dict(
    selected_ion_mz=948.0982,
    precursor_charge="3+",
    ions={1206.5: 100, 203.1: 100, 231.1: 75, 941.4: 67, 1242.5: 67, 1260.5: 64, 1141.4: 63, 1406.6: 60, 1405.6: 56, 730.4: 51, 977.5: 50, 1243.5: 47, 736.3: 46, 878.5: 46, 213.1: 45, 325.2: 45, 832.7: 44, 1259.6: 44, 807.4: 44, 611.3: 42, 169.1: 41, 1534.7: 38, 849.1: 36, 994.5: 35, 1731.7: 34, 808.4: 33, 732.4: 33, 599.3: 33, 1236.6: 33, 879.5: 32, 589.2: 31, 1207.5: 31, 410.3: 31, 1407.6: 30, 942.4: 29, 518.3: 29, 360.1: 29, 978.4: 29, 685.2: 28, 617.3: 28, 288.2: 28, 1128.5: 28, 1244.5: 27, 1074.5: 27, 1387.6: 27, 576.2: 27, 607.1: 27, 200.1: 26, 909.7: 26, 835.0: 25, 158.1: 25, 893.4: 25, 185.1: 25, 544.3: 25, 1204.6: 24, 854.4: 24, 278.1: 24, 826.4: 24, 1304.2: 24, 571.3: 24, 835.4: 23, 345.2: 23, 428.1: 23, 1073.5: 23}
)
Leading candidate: MVEFSGWEM(+15.99)PVQYTSISNEHEAVR
Estimated confidence: 0.90
Other possibilities: none found
Molecular formula: C124H184N32O41S2
Precursor error: -0.4 ppm
Explained intensity: 35%
Bonds covered: 9 of 23
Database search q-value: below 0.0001
Stretches of unproven order: M1-V2, F4-Q12, S15-I16, N18-E19, H20-E21, A22-R24
Peak assignments: y1-NH3 = 158.1; a2 = 203.1; b2-H2O = 213.1; b2 = 231.1; y3 = 345.2; b3 = 360.1; y10²⁺ or y15-H2O³⁺ = 571.3; b5-H2O = 576.2; y5 = 611.3; y7 = 854.4; y8 = 941.4; y8 M+1 = 942.4; y10 = 1141.4; y11 = 1242.5; y11 M+1 = 1243.5; y12-H2O = 1387.6; y12 = 1405.6; y12 M+1 = 1406.6

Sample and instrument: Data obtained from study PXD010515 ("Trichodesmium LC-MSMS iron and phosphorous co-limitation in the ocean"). The sample was sourced from Trichodesmium erythraeum IMS101. Experimental condition: strain: IMS101. Protease used: trypsin. The mass spectrometer used for acquisition was Orbitrap Fusion. Fragments were measured at unit resolution, so match them within 0.5 m/z.